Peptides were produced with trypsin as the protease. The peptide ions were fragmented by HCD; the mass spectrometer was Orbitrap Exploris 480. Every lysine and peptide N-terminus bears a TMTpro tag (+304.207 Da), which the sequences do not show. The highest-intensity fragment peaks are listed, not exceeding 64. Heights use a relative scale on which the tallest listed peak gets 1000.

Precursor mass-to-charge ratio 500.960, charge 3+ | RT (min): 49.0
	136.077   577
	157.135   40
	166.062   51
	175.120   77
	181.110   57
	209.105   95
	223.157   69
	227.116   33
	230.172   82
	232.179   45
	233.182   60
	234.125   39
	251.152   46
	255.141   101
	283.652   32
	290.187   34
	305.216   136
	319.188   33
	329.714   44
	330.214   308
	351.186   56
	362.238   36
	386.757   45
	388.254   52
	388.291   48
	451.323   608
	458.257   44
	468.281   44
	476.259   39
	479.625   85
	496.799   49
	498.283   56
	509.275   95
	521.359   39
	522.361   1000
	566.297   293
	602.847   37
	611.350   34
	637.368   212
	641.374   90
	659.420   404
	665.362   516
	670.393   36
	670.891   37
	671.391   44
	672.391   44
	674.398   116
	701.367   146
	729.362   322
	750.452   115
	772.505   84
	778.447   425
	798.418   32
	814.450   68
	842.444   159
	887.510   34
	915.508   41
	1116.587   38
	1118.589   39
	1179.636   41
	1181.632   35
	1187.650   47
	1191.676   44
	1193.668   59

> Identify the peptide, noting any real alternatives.
GM[Oxidation]GYLHAK
P(correct): 99%

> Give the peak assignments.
{"136.077": "imm Y", "181.110": "internal HA-CO", "209.105": "internal HA", "223.157": "internal LH-CO", "251.152": "internal LH", "305.216": "whole tag", "330.214": "y3++", "362.238": "b1+", "386.757": "y4++", "451.323": "y1+", "479.625": "p-CH4SO+++", "496.799": "y6++", "509.275": "b2+", "522.361": "y2+", "566.297": "b3+", "659.420": "y3+", "665.362": "b4-CH4SO+", "701.367": "a4+", "729.362": "b4+", "772.505": "y4+", "778.447": "b5-CH4SO+", "814.450": "a5+", "842.444": "b5+", "915.508": "b6-CH4SO+"}

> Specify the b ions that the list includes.
b1, b2, b3, b4 and b5.

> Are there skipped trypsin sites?
Missed cleavages: none.